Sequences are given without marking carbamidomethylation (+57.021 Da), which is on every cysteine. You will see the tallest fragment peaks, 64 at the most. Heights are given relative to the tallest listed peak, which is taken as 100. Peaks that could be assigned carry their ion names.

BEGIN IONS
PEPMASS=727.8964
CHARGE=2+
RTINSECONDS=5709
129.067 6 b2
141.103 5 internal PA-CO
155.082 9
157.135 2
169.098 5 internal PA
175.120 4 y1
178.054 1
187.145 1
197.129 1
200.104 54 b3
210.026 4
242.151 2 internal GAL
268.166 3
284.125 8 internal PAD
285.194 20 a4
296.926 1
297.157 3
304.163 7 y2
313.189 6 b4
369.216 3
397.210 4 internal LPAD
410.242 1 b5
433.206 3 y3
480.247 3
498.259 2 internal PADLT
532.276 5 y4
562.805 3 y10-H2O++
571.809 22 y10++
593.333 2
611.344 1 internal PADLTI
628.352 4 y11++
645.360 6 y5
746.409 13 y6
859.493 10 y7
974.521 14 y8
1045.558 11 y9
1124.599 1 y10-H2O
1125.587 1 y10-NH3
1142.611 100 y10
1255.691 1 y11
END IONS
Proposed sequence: AGALPADLTIVEER (near certain, 99%)
Molecular formula: C63H107N17O22; Theoretical neutral mass: 1453.7777 Da; Precursor mass error: +0.4 ppm; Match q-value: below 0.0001

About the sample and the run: Protease for the digest: trypsin. The mass spectrometer used for acquisition was Q Exactive.